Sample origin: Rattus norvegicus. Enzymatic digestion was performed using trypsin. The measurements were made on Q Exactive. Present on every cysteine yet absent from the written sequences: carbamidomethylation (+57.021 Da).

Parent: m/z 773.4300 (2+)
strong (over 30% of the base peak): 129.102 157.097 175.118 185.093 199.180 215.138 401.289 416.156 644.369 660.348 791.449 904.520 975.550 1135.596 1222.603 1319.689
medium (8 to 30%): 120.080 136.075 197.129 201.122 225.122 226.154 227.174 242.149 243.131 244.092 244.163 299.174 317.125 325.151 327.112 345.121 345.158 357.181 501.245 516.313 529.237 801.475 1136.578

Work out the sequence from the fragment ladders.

Taking the precursor at m/z 773.4300 with its charge of 2+, we get a neutral mass of 1544.845 Da.

y-ion series, C-terminus onward, starting at 19.018 (water plus a proton):
y1 175.118: +156.100 = R
y3 401.289: +226.171 = maybe L/I + L/I
y4 516.313: +115.024 = D
y5 644.369: +128.056 = Q
y6 791.449: +147.080 = F
y7 904.520: +113.071 = L/I
y8 975.550: +71.030 = A
y9 1135.596: +160.046 = C(+57.02)
y11 1319.689: +184.093 = perhaps P + S (order unknown)
Step from the final y ion to the whole peptide (MH+): 226.16 = maybe L/I + L/I

Partial sequence: [gap 226.16][gap 184.093]CALFQD[gap 226.171]R. L = Leu or Ile.

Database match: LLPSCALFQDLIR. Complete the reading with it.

Gap 226.16 -> LL (226.168)
Gap 184.093 -> PS (184.085)
Gap 226.171 -> LI (226.168)
Its calculated mass is 1544.838 Da, and the precursor gives 1544.845.

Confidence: 0.90
Ion assignments: 791.449 is y6; 904.520 is y7; 1319.689 is y11; 975.550 is y8; 199.180 is a2; 1222.603 is y10; 1135.596 is y9; 416.156 is PSCA internal; 660.348 is y11^2+; 644.369 is y5; 175.118 is y1; 185.093 is PS internal; 401.289 is y3; 157.097 is PS-CO internal; 327.112 is PSC-H2O internal; 345.121 is PSC internal; 120.080 is F immonium; 227.174 is b2; 516.313 is y4; 345.158 is CAL internal; 244.092 is QD internal